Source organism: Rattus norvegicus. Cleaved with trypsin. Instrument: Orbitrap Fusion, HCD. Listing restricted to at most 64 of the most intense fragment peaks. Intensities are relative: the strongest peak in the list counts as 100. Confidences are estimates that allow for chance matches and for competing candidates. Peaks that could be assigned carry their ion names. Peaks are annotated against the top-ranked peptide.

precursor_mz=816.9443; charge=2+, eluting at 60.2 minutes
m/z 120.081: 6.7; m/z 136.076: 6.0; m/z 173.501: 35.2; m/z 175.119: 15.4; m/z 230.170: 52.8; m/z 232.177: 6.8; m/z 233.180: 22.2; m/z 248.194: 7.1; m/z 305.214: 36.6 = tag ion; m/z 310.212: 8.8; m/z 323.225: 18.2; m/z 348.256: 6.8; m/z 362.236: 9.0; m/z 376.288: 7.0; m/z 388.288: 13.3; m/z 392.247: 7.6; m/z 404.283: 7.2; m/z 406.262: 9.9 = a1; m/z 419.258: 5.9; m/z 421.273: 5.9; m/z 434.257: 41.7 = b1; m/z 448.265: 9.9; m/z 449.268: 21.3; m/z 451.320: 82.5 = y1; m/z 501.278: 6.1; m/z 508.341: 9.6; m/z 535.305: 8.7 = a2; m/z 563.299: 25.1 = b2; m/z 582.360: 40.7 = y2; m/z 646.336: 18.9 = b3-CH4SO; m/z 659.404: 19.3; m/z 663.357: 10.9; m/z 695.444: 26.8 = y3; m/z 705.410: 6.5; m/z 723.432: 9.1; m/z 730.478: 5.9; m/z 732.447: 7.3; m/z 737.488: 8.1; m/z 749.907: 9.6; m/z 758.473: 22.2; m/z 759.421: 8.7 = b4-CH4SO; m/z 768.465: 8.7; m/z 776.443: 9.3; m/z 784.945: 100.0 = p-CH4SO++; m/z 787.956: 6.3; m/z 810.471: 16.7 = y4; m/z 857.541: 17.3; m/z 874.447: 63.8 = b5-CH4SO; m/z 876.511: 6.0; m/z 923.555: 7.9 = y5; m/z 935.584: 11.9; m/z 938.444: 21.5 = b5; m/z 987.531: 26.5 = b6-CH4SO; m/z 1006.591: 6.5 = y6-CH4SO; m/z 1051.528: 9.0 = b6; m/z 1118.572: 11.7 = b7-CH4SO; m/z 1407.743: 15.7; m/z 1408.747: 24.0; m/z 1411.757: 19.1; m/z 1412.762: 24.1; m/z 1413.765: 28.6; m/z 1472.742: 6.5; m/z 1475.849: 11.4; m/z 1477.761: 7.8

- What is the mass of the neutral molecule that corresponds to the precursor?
  In daltons, 1631.874, from (m/z − 1.00728) × 2.

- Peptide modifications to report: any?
  Yes, the peptide is modified: a TMTpro tag on the N-terminus, oxidation on M3 and a TMTpro tag on K8.

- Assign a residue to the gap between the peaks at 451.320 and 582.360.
  They sit 131.040 apart, and that matches methionine (M) (residue mass 131.040).

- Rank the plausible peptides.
  (+304.21)-EEM(+15.99)LDIMK(+304.21) - almost certain

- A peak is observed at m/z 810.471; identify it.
  The peak at m/z 810.471 belongs to y4, i.e. the last 4 residues (DIMK), charge 1+.